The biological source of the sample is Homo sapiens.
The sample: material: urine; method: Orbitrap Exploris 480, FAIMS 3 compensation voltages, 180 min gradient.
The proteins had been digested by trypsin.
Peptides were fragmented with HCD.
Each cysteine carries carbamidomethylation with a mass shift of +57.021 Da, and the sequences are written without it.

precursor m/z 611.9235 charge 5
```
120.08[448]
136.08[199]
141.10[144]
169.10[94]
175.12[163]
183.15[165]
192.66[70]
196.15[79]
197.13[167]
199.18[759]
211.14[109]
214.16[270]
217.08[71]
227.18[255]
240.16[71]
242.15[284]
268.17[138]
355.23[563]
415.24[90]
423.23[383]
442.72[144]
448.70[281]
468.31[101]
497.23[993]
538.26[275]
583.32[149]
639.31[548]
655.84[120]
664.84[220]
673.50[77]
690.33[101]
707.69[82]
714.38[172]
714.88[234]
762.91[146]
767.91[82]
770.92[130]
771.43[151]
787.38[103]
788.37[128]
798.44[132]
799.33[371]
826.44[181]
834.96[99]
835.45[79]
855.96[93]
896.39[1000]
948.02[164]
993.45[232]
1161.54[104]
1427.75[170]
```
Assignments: y1 +R at 175.12; y3 +FT at 423.23; y4 +D at 538.26; y5 +T at 639.31; y6 +C at 799.33; y7 +P at 896.39; y7++ at 448.70; y8 +P at 993.45; y8++ at 497.23; y10 +PA at 1161.54; b2 +LL at 227.18; b3 +Q at 355.23; b4 +L at 468.31; b16++ at 948.02; a2 at 199.18; internal-PA-CO at 141.10; internal-PA at 169.10; internal-LP-CO at 183.15; internal-VP at 197.13; internal-LP at 211.14; internal-LQ-CO at 214.16; internal-TD at 217.08; internal-LQ at 242.15; internal-PLG at 268.17; internal-PLGF at 415.24; imm(F) at 120.08; imm(Y) at 136.08
Peptide matches:
* LLQLPLGFLYVHHTYVPAPPCTDFTR (confidence 90%)
Formula: C145H215N35O36S | Bond coverage: 11 of 25 | Protein match: N-acetylmuramoyl-L-alanine amidase (PGLYRP2, Q96PD5) | Residues: 399-424 | Protein's organism: Homo sapiens | Residues the ladder does not order: P5-V16, P17-A18, F24-T25